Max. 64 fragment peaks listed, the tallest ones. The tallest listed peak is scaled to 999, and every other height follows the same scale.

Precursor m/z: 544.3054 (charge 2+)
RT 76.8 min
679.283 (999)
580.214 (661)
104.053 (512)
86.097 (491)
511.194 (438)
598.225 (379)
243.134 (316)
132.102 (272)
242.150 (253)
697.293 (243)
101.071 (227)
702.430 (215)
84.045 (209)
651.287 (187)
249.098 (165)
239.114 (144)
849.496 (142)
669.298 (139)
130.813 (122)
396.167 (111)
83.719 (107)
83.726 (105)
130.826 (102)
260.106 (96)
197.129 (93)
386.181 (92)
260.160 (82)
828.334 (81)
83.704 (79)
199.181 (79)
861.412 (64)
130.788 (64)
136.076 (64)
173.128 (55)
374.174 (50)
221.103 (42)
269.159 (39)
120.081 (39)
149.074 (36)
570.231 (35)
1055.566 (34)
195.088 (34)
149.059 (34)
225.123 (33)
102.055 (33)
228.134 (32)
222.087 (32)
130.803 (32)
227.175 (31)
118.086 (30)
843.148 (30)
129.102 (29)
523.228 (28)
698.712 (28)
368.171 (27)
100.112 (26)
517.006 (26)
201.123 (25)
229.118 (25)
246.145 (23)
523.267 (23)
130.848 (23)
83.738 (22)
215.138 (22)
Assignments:
118.09 y1 +V
702.43 y6
849.50 y7 +F
239.11 b2 +TH
386.18 b3 +F
221.10 b2-18
368.17 b3-18
86.10 imm L/I
120.08 imm F
Proposed peptide: THFPFAIRV
Conf.: 90%
PTMs: none; Formula: C53H78N14O11; Error: -1.1 ppm; Matched intensity: 15%; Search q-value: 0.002; Neutral mass: 1086.596 Da; Residues whose order the peaks leave open: T1-H2, P4-R8

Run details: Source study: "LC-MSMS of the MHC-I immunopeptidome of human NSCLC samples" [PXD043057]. Species of origin: Homo sapiens. Sample details: material: lung tumor tissue; clinical group: non-small cell lung carcinoma; extract: MHC class I immunoprecipitation (W6/32), eluted peptides. The workflow contained no protease digestion step. Measured on orbitrap.